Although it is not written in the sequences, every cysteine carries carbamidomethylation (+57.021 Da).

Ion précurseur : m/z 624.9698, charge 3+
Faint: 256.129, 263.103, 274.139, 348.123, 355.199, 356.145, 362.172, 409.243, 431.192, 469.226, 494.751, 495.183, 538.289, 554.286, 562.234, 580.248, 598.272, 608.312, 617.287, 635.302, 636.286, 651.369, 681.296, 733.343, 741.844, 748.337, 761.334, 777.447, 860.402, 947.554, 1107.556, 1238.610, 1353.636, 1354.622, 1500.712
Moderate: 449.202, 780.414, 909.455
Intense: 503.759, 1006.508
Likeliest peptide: SVSVFDMTPEELEYVK [high, 99%]
Formula: C84H129N17O29S; Error: +0.7 ppm; Intensity explained: 88%; Organism: Myxococcus xanthus; Observed mass: 1871.888 Da; Residues whose order the peaks leave open: S1-S3, Y14-K16
Explained peaks: 1006.508 y8, 503.759 y8^2, 909.455 y7, 780.414 y6, 449.202 int. SVFD, 635.302 b6, 761.334 int. PEELEY, 355.199 b4-H2O, 256.129 b3-H2O, 598.272 int. PEELE, 651.369 y5, 263.103 int. FD, 356.145 int. PEE, 538.289 y4, 1107.556 y9, 409.243 y3, 274.139 b3, 1353.636 y11, 469.226 int. PEEL, 554.286 y9^2, 617.287 b6-H2O, 494.751 y8-H2O^2, 1500.712 y12, 1238.610 y10, 362.172 int. VFD, 741.844 y12-H2O^2, 348.123 int. DMT, 748.337 b7-H2O

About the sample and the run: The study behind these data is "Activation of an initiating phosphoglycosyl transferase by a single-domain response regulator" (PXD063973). The sample is from Myxococcus xanthus DK 1622. Sample conditions: strain: DK1622 background; material: cells. The protein sample was treated with trypsin for digestion. The instrument was Orbitrap Exploris 480, and the fragmentation method was HCD.